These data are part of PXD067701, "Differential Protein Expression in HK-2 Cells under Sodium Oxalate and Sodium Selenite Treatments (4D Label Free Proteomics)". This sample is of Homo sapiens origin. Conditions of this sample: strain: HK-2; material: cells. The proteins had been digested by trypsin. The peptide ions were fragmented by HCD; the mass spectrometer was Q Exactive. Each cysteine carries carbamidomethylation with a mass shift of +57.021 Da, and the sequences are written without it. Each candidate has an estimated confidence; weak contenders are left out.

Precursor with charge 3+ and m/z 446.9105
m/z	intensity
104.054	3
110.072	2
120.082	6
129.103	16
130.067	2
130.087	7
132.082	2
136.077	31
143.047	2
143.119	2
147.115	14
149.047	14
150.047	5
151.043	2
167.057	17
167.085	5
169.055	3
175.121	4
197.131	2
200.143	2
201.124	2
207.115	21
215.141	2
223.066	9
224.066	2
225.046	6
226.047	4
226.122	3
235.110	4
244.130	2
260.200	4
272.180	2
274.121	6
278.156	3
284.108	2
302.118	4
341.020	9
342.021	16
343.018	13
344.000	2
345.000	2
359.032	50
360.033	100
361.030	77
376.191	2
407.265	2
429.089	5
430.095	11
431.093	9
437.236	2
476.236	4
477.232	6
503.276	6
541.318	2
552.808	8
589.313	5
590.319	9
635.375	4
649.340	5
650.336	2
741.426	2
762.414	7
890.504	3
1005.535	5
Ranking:
* AYVDKLEELMK, strong, 95%
Modifications: none; Formula: C60H99N13O19S; Theoretical neutral mass: 1337.6901 Da; Matched intensity: 22%; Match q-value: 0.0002; Measured neutral mass: 1337.710 Da; Cleavage: one end was not made by the enzyme
Ion assignments: y1 at 147.115; y2 at 278.156; y6 at 762.414; y7 at 890.504; y8 at 1005.535; y8(2+) at 503.276; y9(2+) at 552.808; b2 at 235.110; y1-H2O at 129.103; y1-NH3 at 130.087; a2 at 207.115; M immonium at 104.054; Y immonium at 136.077